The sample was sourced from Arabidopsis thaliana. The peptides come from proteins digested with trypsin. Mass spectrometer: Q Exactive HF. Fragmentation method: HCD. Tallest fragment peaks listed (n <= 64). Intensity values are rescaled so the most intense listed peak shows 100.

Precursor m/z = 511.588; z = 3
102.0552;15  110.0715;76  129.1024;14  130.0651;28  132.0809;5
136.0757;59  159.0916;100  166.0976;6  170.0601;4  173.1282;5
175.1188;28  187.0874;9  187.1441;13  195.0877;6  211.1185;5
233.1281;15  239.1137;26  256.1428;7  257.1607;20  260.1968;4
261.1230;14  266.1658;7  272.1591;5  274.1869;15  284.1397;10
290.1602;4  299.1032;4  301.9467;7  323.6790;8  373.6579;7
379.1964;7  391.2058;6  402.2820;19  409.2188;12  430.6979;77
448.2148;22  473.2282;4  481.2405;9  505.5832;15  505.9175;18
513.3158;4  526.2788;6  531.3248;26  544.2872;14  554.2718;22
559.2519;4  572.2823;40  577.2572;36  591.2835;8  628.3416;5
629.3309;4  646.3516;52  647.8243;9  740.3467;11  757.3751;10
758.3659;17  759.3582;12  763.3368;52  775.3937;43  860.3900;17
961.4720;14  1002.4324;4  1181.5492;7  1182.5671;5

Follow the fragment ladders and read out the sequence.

The neutral mass is 1531.742 Da for the 3+ precursor at m/z 511.588.

The y ladder begins at 19.018 (water plus a proton) and is read from the C-terminus:
y1 175.1188: +156.1010 = R
y2 274.1869: +99.0681 = V
y3 402.2820: +128.0951 = K
y4 531.3248: +129.0428 = E
y5 646.3516: +115.0268 = D
y6 775.3937: +129.0421 = E
y7 961.4720: +186.0783 = W
y9 1181.5492: +220.0772 = tentatively G + Y, order unknown
Step from the last y ion to MH+: 351.20 = residues not identified by this step

b ions, from the N-terminus, starting at a proton (1.007):
b2 239.1137: +238.1064 = tentatively H + T, order unknown
b4 409.2188: +170.1051 = tentatively A + V, or G + L/I, order unknown
b5 572.2823: +163.0635 = Y
b6 758.3659: +186.0836 = W
b8 1002.4324: +244.0665 = tentatively D + E, order unknown

Across the two ladders, b 239.1137 to the complement of y 1181.5492: 113.09 = L/I
Across the two ladders, b 409.2188 to the complement of y 1181.5492: 57.01 = G

That gives <238.1064>LGYWEDEKVR; these steps do not settle the rest. Leu and Ile weigh the same, so both are written L.

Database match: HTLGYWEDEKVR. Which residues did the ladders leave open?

HT accounts for the 238.1064 gap (calc. 238.107).
The peptide's calculated mass is 1531.742 Da.

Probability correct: 0.99
Fragment assignments: y1+ 175.1188 | y2+ 274.1869 | y3+ 402.2820 | y4+ 531.3248 | y4++ 266.1658 | y5+ 646.3516 | y5++ 323.6790 | y6+ 775.3937 | y7+ 961.4720 | y7++ 481.2405 | y9+ 1181.5492 | y9++ 591.2835 | y10++ 647.8243 | b2+ 239.1137 | b4+ 409.2188 | b5+ 572.2823 | b6+ 758.3659 | b8+ 1002.4324 | y2-NH3+ 257.1607 | y4-H2O+ 513.3158 | y5-H2O+ 628.3416 | y5-NH3+ 629.3309 | y6-H2O++ 379.1964 | b4-H2O+ 391.2058 | b5-H2O+ 554.2718 | b6-H2O+ 740.3467 | a2+ 211.1185 | a5+ 544.2872 | precursor-H2O+++ 505.5832 | precursor-NH3+++ 505.9175 | internal TLG 272.1591 | imm(E) 102.0552 | imm(H) 110.0715 | imm(Y) 136.0757 | imm(W) 159.0916
Another precursor seems to contribute: YPWEGSER (2+, m/z 512.23): b2+ 261.1230 | y4+ 448.2148 | y5+ 577.2572 | y6+ 763.3368 | y7+ 860.3900